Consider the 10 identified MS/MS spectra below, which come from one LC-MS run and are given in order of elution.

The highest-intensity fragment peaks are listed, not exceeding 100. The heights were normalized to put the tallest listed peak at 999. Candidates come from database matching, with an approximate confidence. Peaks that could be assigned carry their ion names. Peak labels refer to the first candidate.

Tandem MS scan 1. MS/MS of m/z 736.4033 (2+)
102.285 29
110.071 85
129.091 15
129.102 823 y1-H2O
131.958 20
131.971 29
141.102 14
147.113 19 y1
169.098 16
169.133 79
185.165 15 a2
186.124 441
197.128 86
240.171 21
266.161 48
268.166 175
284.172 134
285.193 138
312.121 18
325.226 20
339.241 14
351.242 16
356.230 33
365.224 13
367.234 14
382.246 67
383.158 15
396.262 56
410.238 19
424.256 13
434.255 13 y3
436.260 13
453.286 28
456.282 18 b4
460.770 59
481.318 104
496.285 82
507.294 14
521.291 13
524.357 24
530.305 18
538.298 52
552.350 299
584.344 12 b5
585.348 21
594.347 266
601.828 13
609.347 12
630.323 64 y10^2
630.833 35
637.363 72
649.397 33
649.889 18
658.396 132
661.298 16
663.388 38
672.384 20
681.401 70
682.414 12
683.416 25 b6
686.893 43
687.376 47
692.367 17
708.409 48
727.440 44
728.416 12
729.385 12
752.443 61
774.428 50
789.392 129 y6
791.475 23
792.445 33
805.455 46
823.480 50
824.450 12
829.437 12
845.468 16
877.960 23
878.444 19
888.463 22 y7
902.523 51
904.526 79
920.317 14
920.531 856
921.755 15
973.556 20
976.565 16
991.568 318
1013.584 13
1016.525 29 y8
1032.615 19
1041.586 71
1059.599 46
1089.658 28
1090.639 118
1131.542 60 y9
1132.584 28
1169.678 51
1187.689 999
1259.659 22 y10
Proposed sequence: VLKDQVPEEMRK
Certainty: probable, 90%
Mass error: +3.8 ppm; Source protein: Sulfatase (Amuc_1074, B2UR15)
Probable co-eluting peptide: VGKPVAPAAGQLVHK, 2+, precursor 736.44. Ions: y2 284.172, b3 285.193, b4 382.246, b6 552.350, y6 681.401, y7 752.443, b9 791.475, y8 823.480, y9 920.531, b11 976.565, y10 991.568, y11 1090.639, y12 1187.689

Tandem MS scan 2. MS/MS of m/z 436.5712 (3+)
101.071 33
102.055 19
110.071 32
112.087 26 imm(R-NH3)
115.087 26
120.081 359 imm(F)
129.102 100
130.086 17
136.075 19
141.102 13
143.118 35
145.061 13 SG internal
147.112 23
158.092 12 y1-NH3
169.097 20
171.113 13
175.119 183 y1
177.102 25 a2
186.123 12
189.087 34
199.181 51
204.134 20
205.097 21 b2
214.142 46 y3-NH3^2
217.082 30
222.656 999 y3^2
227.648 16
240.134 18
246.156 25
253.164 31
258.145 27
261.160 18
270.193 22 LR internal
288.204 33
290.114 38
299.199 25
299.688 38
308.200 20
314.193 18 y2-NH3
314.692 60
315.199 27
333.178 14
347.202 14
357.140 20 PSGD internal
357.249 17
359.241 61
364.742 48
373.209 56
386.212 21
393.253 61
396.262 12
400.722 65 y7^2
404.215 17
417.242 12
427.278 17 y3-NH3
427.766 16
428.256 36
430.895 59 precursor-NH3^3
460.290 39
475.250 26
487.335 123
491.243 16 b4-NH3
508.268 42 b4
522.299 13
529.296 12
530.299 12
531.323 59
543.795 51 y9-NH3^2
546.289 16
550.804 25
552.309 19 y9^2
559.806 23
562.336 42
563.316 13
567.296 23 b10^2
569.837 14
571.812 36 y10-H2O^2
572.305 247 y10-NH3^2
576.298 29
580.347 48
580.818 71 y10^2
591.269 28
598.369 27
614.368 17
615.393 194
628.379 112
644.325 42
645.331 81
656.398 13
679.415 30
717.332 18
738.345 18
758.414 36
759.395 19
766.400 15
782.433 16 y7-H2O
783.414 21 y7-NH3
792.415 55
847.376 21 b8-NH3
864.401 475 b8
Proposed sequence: FGFRPSGDLRR
Certainty: confident, 99%
Mass error: +1.8 ppm; Source protein: Histidinol-phosphatase (Amuc_1427, B2UKX6)

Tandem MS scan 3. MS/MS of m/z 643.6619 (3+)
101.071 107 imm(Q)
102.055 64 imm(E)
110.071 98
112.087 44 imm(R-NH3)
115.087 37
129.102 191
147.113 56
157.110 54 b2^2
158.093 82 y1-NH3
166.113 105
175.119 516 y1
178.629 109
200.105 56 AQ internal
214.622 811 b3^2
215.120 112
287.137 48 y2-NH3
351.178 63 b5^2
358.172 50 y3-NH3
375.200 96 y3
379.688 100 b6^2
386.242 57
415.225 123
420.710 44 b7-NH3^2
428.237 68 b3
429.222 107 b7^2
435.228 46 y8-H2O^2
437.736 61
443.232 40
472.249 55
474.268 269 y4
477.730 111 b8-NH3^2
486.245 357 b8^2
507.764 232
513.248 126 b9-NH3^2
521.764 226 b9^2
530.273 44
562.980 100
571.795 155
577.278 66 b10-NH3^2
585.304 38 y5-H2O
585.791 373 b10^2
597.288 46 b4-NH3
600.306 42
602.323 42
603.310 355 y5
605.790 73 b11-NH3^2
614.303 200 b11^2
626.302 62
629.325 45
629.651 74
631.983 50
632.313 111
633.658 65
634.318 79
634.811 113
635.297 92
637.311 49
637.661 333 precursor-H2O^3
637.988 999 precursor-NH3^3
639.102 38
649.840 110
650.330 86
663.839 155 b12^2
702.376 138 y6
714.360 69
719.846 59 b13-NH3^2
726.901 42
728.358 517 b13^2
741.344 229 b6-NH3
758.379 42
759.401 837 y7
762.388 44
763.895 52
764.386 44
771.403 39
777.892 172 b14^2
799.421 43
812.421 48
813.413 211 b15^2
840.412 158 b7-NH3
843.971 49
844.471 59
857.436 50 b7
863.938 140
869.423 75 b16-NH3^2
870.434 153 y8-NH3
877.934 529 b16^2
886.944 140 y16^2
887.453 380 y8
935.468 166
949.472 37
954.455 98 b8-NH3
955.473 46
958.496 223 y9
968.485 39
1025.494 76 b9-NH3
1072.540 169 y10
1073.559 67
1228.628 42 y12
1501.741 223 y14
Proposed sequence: RRDWSGVNAQGVEVAER
Certainty: confident, 99%
Mass error: +1.3 ppm; Source protein: Histidinol dehydrogenase (Amuc_1714, B2UMH6)

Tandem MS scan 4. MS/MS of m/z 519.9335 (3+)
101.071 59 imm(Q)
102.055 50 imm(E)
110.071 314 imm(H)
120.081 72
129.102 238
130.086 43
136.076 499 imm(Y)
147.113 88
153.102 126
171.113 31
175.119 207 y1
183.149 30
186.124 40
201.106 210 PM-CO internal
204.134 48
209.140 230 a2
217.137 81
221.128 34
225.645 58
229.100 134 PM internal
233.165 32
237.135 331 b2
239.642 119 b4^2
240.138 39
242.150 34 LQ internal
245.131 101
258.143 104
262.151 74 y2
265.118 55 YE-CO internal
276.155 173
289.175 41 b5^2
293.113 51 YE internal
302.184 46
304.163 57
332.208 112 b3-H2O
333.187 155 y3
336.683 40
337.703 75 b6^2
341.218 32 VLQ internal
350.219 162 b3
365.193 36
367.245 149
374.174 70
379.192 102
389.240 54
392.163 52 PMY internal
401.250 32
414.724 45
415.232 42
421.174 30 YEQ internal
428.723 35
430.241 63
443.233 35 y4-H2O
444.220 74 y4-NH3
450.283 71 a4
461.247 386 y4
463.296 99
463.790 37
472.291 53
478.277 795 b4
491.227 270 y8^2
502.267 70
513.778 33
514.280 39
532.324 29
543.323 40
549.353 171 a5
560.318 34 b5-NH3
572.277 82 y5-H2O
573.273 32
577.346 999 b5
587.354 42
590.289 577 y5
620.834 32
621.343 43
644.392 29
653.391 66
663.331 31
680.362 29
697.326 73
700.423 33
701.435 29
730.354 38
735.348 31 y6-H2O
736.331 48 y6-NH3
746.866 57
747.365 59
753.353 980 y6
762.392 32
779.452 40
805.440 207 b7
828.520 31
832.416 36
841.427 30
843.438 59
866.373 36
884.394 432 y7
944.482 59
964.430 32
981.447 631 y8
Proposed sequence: HVLQVPMYEQASR
Certainty: confident, 99%
Mass error: +1.1 ppm; Source protein: Capsular exopolysaccharide family (Amuc_1413, B2UKW3)

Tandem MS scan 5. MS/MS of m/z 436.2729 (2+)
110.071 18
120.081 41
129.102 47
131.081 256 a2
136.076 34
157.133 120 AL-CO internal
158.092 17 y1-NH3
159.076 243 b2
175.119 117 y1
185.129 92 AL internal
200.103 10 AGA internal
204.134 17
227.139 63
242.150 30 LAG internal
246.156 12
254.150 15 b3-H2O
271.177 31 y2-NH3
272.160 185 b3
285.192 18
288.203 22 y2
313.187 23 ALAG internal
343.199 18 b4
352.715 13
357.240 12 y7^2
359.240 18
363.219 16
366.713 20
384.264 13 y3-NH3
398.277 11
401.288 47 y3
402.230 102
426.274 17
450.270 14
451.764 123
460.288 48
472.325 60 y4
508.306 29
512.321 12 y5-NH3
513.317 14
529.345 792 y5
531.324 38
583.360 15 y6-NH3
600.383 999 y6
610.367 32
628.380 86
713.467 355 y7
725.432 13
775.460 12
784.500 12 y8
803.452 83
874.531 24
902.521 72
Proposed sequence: SALAGALLR
Certainty: confident, 99%
Mass error: +2.9 ppm; Source protein: RNA helicase (Amuc_0808, B2UQA6)

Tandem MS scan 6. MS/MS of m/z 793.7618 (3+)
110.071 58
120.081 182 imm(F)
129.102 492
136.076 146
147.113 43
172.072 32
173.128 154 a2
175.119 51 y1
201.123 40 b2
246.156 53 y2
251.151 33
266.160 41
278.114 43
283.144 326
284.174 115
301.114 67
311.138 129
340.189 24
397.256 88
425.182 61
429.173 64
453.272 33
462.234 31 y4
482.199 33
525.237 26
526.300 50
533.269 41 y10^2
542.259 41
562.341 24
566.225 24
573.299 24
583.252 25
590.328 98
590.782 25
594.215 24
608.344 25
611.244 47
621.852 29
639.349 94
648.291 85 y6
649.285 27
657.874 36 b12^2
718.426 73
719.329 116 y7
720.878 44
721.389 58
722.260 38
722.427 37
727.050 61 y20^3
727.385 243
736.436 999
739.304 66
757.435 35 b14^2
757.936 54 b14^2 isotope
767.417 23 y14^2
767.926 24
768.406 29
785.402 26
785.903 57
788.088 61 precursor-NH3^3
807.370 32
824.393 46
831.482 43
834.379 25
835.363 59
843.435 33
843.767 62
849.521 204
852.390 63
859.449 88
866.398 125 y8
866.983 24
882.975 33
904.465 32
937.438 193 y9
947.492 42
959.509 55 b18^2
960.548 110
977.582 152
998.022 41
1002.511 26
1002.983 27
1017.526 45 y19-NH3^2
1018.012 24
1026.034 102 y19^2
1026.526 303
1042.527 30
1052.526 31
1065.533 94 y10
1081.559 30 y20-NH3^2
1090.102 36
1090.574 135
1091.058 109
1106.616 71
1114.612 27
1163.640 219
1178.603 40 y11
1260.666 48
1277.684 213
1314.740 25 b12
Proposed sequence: SIKGTETEKNLLKAFAGESEAR
Certainty: probable, 90%
Mass error: +8.2 ppm; Source protein: Rubrerythrin (Amuc_2072, B2UPB0)
Probable co-eluting peptide: FYNGEQIPLELHK, 2+, precursor 794.42. Ions: y1 147.113, y2 284.174, b2 311.138, y3 397.256, b3 425.182, b4 482.199, y4 526.300, b5 611.244, y6 736.436, b6 739.304, y7 849.521, b7 852.390, y8 977.582, y9 1106.616, y10 1163.640, y11 1277.684

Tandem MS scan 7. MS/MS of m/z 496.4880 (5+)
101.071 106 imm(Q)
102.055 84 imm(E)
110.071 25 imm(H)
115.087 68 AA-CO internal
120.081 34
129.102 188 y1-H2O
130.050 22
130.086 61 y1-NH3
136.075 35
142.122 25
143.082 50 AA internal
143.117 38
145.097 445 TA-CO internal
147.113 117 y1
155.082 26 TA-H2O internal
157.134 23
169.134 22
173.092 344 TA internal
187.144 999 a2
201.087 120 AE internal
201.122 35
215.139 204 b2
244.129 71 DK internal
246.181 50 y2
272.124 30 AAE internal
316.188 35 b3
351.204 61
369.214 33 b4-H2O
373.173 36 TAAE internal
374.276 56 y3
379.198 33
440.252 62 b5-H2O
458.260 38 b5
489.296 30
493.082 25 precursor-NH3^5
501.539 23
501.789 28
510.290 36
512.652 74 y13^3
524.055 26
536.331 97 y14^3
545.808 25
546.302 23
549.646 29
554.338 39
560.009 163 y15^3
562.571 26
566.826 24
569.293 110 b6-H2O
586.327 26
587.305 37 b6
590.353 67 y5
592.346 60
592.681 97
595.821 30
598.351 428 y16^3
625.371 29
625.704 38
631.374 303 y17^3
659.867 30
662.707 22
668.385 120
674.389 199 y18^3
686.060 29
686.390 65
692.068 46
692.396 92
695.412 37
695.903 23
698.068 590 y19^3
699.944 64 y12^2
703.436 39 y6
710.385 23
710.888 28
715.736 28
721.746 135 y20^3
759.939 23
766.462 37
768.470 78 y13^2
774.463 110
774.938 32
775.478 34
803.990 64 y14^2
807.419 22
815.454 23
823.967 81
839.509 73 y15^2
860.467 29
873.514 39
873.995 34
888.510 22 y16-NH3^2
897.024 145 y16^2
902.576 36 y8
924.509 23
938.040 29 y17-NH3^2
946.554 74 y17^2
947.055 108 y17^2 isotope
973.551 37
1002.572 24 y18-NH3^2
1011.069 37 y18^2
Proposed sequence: TLTAAEVDAAHQRVLKALTDKVK
Certainty: confident, 99%
Mass error: +2.8 ppm; Source protein: Phenylalanine--tRNA ligase beta subunit (pheT, B2UP38)

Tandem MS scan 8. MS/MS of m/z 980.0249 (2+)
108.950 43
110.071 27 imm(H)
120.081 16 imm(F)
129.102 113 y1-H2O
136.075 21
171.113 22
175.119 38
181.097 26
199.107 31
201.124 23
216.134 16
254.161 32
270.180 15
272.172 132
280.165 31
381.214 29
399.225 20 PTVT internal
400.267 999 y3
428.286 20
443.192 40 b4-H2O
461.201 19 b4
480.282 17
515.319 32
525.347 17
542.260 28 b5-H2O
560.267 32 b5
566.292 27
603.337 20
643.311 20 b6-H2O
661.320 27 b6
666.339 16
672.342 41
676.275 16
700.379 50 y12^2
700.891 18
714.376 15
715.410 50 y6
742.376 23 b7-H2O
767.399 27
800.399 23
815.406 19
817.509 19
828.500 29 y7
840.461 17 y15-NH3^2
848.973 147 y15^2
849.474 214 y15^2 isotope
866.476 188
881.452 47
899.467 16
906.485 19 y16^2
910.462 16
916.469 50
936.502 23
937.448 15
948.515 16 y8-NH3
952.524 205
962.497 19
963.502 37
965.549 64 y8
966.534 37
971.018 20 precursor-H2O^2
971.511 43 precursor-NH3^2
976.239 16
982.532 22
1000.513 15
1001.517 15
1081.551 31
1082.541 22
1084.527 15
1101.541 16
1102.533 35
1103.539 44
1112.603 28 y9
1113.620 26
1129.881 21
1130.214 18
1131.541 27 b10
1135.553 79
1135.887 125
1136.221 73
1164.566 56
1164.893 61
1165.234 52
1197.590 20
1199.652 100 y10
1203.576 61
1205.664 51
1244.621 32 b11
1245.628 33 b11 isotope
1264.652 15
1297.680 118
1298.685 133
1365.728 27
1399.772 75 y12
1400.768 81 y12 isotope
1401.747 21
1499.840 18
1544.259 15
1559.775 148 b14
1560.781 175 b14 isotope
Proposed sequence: FDPTVTVSFHLTVDPRK
Certainty: confident, 99%
Mass error: +4.6 ppm; Source protein: Large ribosomal subunit protein uL1 (rplA, B2UQY5)

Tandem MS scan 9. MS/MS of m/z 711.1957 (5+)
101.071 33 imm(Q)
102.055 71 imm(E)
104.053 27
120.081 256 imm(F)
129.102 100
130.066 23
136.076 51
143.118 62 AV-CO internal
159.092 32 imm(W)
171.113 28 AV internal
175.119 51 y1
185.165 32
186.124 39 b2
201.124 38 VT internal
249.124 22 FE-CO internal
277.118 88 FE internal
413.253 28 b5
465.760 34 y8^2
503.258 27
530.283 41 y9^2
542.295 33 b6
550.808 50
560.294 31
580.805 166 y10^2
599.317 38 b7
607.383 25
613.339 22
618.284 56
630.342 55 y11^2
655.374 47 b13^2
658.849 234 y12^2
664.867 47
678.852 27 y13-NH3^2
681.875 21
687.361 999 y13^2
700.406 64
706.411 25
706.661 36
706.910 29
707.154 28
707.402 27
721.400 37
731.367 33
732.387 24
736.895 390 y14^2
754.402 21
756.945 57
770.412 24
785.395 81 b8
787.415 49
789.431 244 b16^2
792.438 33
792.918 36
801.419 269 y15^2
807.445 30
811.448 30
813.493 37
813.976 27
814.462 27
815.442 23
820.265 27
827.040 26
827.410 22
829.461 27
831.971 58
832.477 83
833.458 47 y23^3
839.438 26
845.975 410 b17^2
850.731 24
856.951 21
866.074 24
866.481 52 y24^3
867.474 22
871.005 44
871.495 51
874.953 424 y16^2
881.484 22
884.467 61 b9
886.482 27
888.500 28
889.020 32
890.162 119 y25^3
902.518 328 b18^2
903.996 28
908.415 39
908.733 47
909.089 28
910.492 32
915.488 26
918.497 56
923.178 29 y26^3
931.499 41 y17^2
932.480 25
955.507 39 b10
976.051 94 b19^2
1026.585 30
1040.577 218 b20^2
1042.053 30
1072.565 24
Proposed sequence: GKGAVEGWVAVVRPGNILFEVGGVTESQAREALR
Certainty: probable, 90%
Mass error: +11.6 ppm; Source protein: Large ribosomal subunit protein uL16 (rplP, B2UMT2)

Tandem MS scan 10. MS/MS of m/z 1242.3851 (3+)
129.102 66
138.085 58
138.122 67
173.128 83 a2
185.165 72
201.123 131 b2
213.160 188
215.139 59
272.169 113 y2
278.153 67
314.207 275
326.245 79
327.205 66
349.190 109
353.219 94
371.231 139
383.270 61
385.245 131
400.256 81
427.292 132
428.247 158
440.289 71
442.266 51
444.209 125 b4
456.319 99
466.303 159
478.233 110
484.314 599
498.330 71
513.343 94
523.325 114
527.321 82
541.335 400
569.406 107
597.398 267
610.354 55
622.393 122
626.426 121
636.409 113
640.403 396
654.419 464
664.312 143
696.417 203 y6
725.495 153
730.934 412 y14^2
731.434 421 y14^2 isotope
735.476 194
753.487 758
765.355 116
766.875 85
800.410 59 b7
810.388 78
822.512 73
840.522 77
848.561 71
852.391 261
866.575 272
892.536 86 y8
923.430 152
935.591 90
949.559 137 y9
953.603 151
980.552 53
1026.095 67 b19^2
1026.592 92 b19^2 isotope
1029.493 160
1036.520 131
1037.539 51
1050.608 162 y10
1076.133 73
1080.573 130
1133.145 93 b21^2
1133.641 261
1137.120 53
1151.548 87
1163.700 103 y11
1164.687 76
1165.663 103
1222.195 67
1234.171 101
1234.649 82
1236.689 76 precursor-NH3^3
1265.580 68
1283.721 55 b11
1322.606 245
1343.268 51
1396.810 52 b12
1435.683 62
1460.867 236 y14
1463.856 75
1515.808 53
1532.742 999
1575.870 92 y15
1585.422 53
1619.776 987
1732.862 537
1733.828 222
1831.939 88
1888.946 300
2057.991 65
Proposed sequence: SLNEIKDKLLELGLSLGVQVDPSLLTGPVPQAKPR
Certainty: probable, 90%
Mass error: +5.3 ppm; Source protein: DNA-directed RNA polymerase subunit alpha (rpoA, B2UL53)
Probable co-eluting peptide: IVITGIGVISPLGNDLASTWEAMK, 2+, precursor 1243.18. Ions: b2 213.160, y2 278.153, b3 326.245, y3 349.190, b4 427.292, y4 478.233, b5 484.314, b6 597.398, b7 654.419, y5 664.312, b8 753.487, y7 852.391, b9 866.575, y8 923.430, b10 953.603, y9 1036.520, y10 1151.548, y11 1265.580, y12 1322.606, y13 1435.683, y14 1532.742, y15 1619.776, y16 1732.862, y17 1831.939, y18 1888.946

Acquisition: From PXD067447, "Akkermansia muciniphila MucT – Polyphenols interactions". This sample is of Akkermansia muciniphila ATCC BAA-835 origin. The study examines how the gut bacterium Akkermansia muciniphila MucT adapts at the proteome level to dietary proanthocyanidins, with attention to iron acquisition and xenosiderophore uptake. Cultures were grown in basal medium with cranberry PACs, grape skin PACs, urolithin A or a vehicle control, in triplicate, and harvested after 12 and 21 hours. Sample conditions: strain: MucT (ATCC BAA-835); material: cells; medium: basal medium; treatment: vehicle control; time: 12 h. Cleaved with trypsin. Spectra were acquired by HCD fragmentation; the instrument was Orbitrap Exploris 480.